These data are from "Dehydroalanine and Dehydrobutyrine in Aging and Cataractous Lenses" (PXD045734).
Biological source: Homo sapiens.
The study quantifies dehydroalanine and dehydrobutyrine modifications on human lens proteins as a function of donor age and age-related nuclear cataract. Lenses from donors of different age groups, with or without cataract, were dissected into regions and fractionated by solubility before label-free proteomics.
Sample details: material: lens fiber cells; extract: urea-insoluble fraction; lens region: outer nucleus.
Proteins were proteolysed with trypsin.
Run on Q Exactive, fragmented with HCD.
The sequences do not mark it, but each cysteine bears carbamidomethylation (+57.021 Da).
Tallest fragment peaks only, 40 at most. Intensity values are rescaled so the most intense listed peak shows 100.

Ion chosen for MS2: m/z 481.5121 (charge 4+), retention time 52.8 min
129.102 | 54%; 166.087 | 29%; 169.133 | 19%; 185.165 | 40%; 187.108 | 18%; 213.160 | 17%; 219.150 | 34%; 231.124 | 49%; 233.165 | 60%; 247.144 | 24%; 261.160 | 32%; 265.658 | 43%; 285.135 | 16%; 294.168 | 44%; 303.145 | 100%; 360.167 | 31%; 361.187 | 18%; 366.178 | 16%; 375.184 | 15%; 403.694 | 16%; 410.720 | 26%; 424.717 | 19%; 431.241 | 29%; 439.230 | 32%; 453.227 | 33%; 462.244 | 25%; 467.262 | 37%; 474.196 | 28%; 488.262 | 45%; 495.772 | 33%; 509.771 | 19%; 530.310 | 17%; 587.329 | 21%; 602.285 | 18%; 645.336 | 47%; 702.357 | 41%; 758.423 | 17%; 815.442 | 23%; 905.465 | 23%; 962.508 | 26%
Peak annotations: y5 2+ at 265.658; y4 at 431.241; y5 at 530.310; y6 at 645.336; y7 at 758.423
Candidate peptides:
1) EIIQDVTLHDLDVANAR as its M+1 isotope [0.55]
Neutral mass: 1922.019 Da (M+1 peak)